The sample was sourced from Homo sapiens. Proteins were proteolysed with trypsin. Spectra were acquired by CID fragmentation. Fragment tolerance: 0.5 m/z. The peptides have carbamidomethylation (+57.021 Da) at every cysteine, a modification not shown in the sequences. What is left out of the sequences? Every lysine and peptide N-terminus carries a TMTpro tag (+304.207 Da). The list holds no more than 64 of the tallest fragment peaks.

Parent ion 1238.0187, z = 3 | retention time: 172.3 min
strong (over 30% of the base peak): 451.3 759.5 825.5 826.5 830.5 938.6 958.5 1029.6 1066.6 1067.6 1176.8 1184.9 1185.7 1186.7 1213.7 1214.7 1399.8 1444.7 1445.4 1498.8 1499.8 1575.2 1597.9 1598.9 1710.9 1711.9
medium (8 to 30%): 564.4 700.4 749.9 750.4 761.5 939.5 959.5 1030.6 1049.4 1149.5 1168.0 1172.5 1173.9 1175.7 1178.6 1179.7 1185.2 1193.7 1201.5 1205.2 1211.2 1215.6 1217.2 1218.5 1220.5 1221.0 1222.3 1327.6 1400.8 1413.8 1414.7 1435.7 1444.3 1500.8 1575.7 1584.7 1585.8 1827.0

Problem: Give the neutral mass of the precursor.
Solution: Mass (neutral) 3711.034 Da, computed as (m/z − 1.00728) × 3.

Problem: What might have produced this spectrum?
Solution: LDLLAQAGVDVVVLDSSQGNSIFQINM(+15.99)IK (confidence 99%)

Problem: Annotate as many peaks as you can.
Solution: {"y7": 1213.7, "y4": 825.5, "b25^2+": 1444.7, "y7 13C": 1214.7, "b13": 1597.9, "y6": 1066.6, "b9": 1185.7, "b12": 1498.8, "b13 13C": 1598.9, "b12 13C": 1499.8, "y4 13C": 826.5, "y1": 451.3, "y6 13C": 1067.6, "b7": 1029.6, "b11": 1399.8, "b6": 958.5, "b9 13C": 1186.7, "b27^2+": 1575.2, "b14 13C": 1711.9, "y5": 938.6, "b14": 1710.9, "b21-18^2+": 1184.9, "b4": 759.5, "b5": 830.5, "b11 13C": 1400.8, "b21^2+": 1193.7, "y11": 1584.7, "y9": 1413.8, "b25-18^2+ or b25-17^2+": 1435.7, "y11 13C": 1585.8, "y9 13C": 1414.7, "b12^2+": 749.9, "b6 13C": 959.5, "y5 13C": 939.5, "y2": 564.4, "b11^2+": 700.4, "b7 13C": 1030.6}

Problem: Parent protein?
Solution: Inosine-5'-monophosphate dehydrogenase 2 (IMPDH2, P12268), residues 260 to 288.